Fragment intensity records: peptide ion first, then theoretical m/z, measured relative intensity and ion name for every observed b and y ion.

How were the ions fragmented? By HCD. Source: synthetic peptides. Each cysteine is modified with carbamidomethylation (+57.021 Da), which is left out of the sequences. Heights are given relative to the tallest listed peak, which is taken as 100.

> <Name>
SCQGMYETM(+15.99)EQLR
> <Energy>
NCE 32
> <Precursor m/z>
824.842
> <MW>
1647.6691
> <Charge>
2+
248.07=100 <b2>,
1085.49=97 <y8>,
793.39=72 <y6>,
922.43=70 <y7>,
1273.56=68 <y10>,
692.34=58 <y5>,
433.15=53 <b4>,
175.12=41 <y1>,
416.26=29 <y3>,
545.30=28 <y4>,
1216.53=25 <y9>,
288.20=23 <y2>,
1401.61=20 <y11>,
376.13=17 <b3>,
564.19=9 <b5>,
781.33=4 <y12²⁺>
END

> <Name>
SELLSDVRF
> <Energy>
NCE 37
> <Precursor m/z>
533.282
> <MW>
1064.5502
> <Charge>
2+
421.26=100 <y3>,
217.08=95 <b2>,
623.31=56 <y5>,
736.40=55 <y6>,
849.48=42 <y7>,
330.17=21 <b3>,
536.28=10 <y4>,
322.19=4 <y2>,
312.16=2 <y5²⁺>,
166.09=1 <y1>
END

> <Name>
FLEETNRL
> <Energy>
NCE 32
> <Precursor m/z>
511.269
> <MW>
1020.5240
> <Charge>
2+
761.38=100 <y6>,
632.34=29 <y5>,
503.29=16 <y4>,
874.46=16 <y7>,
261.16=14 <b2>,
402.25=4 <y3>,
390.20=3 <b3>,
519.24=3 <b4>,
132.10=2 <y1>,
288.20=1 <y2>
END

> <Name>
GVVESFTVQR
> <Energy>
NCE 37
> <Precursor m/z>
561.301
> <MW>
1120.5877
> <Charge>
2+
737.39=100 <y6>,
866.44=85 <y7>,
965.51=38 <y8>,
650.36=28 <y5>,
157.10=27 <b2>,
503.29=25 <y4>,
175.12=17 <y1>,
256.17=15 <b3>,
402.25=11 <y3>,
303.18=10 <y2>,
947.48=3 <b9>
END

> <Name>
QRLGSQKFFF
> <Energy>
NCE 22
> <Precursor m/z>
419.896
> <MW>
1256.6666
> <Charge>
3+
166.09=100 <y1>,
546.80=79 <b9²⁺>,
473.27=37 <b8²⁺>,
588.32=19 <y4>,
313.15=15 <y2>,
670.36=13 <b6>,
455.27=11 <b4>,
542.30=10 <b5>,
565.31=10 <y9²⁺>,
716.38=7 <y5>,
285.17=6 <b2>,
271.66=4 <b5²⁺>,
399.73=4 <b7²⁺>,
402.21=4 <y6²⁺>,
798.46=4 <b7>,
199.63=2 <b3²⁺>,
228.14=2 <b4²⁺>,
358.69=2 <y5²⁺>,
398.25=2 <b3>,
460.22=2 <y3>,
487.26=2 <y8²⁺>,
803.41=2 <y6>,
860.43=2 <y7>,
335.69=1 <b6²⁺>
END

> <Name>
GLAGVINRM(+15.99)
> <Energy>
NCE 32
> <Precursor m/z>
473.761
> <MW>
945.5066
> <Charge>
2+
549.28=100 <y4>,
705.37=68 <y6>,
171.11=66 <b2>,
776.41=59 <y7>,
436.20=41 <y3>,
648.35=20 <y5>,
299.17=16 <b4>,
242.15=11 <b3>,
398.24=7 <b5>,
166.05=4 <y1>,
275.14=4 <y4²⁺>,
322.15=4 <y2>,
324.68=4 <y5²⁺>
END

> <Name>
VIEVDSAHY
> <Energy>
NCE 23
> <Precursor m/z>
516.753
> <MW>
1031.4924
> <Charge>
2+
820.35=100 <y7>,
213.16=42 <b2>,
691.30=22 <y6>,
592.24=14 <y5>,
342.20=11 <b3>,
467.22=8 <y8²⁺>,
933.43=8 <y8>,
319.14=4 <y2>,
477.21=4 <y4>,
441.27=3 <b4>,
410.68=2 <y7²⁺>
END